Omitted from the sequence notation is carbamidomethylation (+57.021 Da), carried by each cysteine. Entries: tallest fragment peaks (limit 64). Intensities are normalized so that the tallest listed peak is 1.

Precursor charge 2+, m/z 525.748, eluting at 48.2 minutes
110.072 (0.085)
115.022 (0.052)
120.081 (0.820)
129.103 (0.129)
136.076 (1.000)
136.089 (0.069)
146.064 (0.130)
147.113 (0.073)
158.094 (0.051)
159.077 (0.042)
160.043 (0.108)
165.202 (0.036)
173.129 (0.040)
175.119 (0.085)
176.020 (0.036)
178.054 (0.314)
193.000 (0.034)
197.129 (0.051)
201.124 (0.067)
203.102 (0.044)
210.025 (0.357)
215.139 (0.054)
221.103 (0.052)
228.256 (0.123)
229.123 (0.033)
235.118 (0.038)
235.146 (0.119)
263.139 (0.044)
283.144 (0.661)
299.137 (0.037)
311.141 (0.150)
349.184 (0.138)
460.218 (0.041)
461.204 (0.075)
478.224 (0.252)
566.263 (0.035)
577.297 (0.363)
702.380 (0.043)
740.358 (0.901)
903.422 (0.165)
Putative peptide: FYYVESSR (0.99)
Mods: none; Chemical formula: C49H67N11O15; Calculated monoisotopic mass: 1049.4818 Da; Explained intensity: 70%; Bonds covered: 6 of 7; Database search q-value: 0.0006; Protein: Serpin B3 (DBV15_00165, A0A4V3SA21); Protein positions: 251-258; Observed mass: 1049.481 Da; Stretches of unproven order: none
Fragment annotation: 120.081 -> F immonium, 136.076 -> Y immonium, 158.094 -> y1-NH3, 175.119 -> y1, 235.146 -> int YV-CO, 263.139 -> int YV, 283.144 -> a2, 311.141 -> b2, 349.184 -> y3, 460.218 -> y4-H2O, 461.204 -> y4-NH3, 478.224 -> y4, 577.297 -> y5, 740.358 -> y6, 903.422 -> y7

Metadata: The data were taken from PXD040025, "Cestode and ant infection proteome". The analysed material came from Temnothorax nylanderi. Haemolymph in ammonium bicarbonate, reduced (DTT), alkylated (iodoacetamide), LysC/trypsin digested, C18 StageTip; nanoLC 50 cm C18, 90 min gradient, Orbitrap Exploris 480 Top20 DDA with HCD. Protein digestion was performed with trypsin. Fragmentation: HCD.